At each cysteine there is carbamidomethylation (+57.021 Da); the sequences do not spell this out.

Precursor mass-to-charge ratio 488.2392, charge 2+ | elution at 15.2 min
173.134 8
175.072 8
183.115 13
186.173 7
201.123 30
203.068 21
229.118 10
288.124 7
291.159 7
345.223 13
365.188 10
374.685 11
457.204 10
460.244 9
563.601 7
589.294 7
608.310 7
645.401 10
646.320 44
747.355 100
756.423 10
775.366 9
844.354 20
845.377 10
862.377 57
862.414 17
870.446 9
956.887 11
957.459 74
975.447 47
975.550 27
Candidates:
1. LDTGEDIGR: high, 99%
Mods: none
Elemental formula: C39H66N12O17
Calculated mass: 974.4669 Da
Intensity explained: 49%
Backbone bonds with an ion: 6 of 8
Protein: Hsp90 protein (X801_09267, A0A1S8WKG3)
Protein positions: 169-177
Observed mass: 974.464 Da
Peaks accounted for: 345.223 is y3, 460.244 is y4, 589.294 is y5, 646.320 is y6, 747.355 is y7, 862.377 is y8, 229.118 is b2, 365.188 is y7-H2O++, 844.354 is y8-H2O, 845.377 is y8-NH3, 201.123 is a2

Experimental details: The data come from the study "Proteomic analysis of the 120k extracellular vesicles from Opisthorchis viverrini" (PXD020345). Organism: Opisthorchis viverrini. Digestion protease: trypsin. MS/MS acquired on TripleTOF 6600.